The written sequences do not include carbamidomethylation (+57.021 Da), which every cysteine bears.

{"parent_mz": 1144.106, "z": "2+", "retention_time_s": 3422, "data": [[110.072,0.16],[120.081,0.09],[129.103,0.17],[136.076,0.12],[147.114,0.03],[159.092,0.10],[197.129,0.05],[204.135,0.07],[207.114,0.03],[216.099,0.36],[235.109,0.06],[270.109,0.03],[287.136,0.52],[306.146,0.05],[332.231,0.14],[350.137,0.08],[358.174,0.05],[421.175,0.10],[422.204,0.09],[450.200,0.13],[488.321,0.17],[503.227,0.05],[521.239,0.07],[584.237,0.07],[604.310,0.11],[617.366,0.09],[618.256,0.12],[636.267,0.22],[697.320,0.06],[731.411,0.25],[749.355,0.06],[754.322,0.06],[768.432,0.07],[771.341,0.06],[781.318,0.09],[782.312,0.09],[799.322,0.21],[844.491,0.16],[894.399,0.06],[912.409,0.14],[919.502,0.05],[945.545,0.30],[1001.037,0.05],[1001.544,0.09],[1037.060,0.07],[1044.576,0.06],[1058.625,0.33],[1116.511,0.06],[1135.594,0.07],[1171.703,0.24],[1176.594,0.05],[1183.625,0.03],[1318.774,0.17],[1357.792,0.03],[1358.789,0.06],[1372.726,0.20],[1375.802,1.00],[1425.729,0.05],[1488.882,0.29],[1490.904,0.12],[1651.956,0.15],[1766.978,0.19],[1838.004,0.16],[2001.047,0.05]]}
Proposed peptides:
* SQAYADYIGFILTLNEGVKGK, confident
Intensity explained: 84% | Cleavages seen: 18 of 20 | Measured neutral mass: 2286.197 Da | Stretches of unproven order: S1-Q2, G17-V18
Fragment ions: imm. F at 120.081, y1-H2O at 129.103, imm. Y at 136.076, y1 at 147.114, y2 at 204.135, int. AY-CO at 207.114, b2 at 216.099, int. AY at 235.109, b3-NH3 at 270.109, b3 at 287.136, int. AYA at 306.146, y3 at 332.231, int. YAD at 350.137, int. AYAD at 421.175, a4 at 422.204, b4 at 450.200, y5 at 488.321, b5-H2O at 503.227, b5 at 521.239, y6 at 617.366, b6-H2O at 618.256, b6 at 636.267, y7 at 731.411, b7-H2O at 781.318, b7-NH3 at 782.312, b7 at 799.322, y8 at 844.491, b8-H2O at 894.399, b8 at 912.409, y17(2+) at 919.502, y9 at 945.545, y18(2+) at 1001.037, y18(2+) isotope at 1001.544, y10 at 1058.625, b10 at 1116.511, p-NH3(2+) at 1135.594, y11 at 1171.703, y12 at 1318.774, y13-H2O at 1357.792, y13-NH3 at 1358.789, y13 at 1375.802, b13-H2O at 1425.729, y14 at 1488.882, y15 at 1651.956, y16 at 1766.978, y17 at 1838.004, y18 at 2001.047

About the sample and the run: Organism(s): Homo sapiens. The protease used was trypsin. Fragment ions were generated by HCD.